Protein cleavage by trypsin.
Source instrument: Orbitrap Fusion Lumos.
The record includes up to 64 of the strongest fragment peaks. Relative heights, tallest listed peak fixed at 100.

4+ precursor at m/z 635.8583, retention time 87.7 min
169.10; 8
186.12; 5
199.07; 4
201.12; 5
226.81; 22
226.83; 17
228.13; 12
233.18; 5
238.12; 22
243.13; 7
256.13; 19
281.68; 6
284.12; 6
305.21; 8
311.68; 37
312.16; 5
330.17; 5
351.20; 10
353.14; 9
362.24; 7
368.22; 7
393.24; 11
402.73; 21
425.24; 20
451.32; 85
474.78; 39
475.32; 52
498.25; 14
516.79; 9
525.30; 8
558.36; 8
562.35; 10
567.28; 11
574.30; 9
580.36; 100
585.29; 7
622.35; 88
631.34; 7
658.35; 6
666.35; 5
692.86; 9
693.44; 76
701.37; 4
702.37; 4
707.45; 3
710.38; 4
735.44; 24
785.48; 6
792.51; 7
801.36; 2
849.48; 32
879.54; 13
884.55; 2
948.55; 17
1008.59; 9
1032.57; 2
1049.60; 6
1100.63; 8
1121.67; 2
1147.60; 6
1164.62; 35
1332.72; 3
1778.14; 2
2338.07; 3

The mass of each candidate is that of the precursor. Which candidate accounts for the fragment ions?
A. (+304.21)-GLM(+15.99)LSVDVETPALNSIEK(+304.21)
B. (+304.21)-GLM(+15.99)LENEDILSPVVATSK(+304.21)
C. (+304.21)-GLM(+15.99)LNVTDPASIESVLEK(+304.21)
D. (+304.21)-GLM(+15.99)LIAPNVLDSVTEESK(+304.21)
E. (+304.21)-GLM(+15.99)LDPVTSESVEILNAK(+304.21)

(+304.21)-GLM(+15.99)LNVTDPASIESVLEK(+304.21) (C). Series b and y, matched ions: 7 for A, 5 for B, 16 for C, 5 for D and 5 for E.

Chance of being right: 0.99
Fragment annotation: y1+ at 451.32, y2+ at 580.36, y3+ at 693.44, y4+ at 792.51, y5+ at 879.54, y6+ at 1008.59, y7+ at 1121.67, b1+ at 362.24, b2+ at 475.32, b3+ at 622.35, b4+ at 735.44, b5+ at 849.48, b6+ at 948.55, b7+ at 1049.60, b8+ at 1164.62, b10+ at 1332.72, y2-H2O+ at 562.35, y2-H2O++ at 281.68, b3-CH4SO+ at 558.36, b5-CH4SO+ at 785.48, b6-CH4SO+ at 884.55, b7-NH3+ at 1032.57, b8-CH4SO+ at 1100.63, b8-NH3+ at 1147.60, a4+ at 707.45, int PA at 169.10, int VT at 201.12, int LN at 228.13, int PAS-H2O at 238.12, int IE at 243.13, int PAS at 256.13, int DPA at 284.12, int SIE-H2O at 312.16, int SIE at 330.17, int PASIE at 498.25, int PASIES at 585.29, whole tag at 305.21